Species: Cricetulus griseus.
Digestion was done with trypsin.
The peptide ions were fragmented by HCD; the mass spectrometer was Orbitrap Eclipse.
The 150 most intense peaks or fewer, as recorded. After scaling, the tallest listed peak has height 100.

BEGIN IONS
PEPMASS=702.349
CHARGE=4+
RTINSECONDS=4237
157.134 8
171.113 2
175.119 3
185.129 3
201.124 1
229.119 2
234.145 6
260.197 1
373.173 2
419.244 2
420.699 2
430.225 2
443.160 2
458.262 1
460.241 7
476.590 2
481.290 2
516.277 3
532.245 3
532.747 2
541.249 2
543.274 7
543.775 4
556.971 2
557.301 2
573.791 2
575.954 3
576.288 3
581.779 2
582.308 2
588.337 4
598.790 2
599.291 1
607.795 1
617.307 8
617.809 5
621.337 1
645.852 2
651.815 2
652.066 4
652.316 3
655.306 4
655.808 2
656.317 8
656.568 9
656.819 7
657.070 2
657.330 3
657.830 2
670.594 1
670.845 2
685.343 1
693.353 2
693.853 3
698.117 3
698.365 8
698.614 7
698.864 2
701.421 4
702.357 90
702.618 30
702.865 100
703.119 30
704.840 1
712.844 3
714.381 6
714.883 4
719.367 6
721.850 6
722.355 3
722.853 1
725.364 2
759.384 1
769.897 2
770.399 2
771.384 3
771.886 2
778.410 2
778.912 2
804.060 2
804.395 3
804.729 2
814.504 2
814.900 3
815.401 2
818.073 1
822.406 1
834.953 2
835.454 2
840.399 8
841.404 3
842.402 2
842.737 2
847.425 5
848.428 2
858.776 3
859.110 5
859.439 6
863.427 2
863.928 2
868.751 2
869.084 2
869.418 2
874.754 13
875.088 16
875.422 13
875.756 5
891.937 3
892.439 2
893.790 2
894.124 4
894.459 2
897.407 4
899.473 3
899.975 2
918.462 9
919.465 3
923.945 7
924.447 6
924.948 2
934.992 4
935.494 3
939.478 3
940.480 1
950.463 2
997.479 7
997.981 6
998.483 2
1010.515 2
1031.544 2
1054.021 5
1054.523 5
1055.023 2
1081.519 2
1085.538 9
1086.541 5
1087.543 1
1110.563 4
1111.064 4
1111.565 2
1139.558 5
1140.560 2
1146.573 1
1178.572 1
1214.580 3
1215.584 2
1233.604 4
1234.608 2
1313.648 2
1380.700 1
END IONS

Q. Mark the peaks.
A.
157.13,a2
175.12,y1
185.13,b2
430.23,y7++
543.27,y9++
543.78,y9++ iso1
575.95,y15+++
576.29,y15+++ iso1
598.79,y10-H2O++
599.29,y10-H2O++ iso1
607.80,y10++
621.34,y5
656.32,y24++++
656.57,y24++++ iso1
656.82,y24++++ iso2
657.07,y24++++ iso3
657.33,y11++
657.83,y11++ iso1
712.84,y12-H2O++
721.85,y12++
722.36,y12++ iso1
722.85,y12++ iso2
725.36,b7
771.38,y13++
771.89,y13++ iso1
804.06,y22+++
804.40,y22+++ iso1
804.73,y22+++ iso2
814.90,y14++
815.40,y14++ iso1
840.40,b24+++
863.43,y15++
863.93,y15++ iso1
874.75,y24+++
875.09,y24+++ iso1
875.42,y24+++ iso2
875.76,y24+++ iso3
891.94,y16++
892.44,y16++ iso1
997.48,y18-NH3++
997.98,y18-NH3++ iso1
998.48,y18-NH3++ iso2
1081.52,b11
1085.54,y9
1086.54,y9 iso1
1087.54,y9 iso2
1178.57,b12
1214.58,y10
1215.58,y10 iso1
1313.65,y11

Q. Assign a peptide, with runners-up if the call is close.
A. ALPN[+0.9840]GRDALDGPSVEVEPEHTFEGLR (prob. 85%); alternatively ALPNGR[+0.9840]DALDGPSVEVEPEHTFEGLR (prob. 5%)
These differ only in where the modification sits.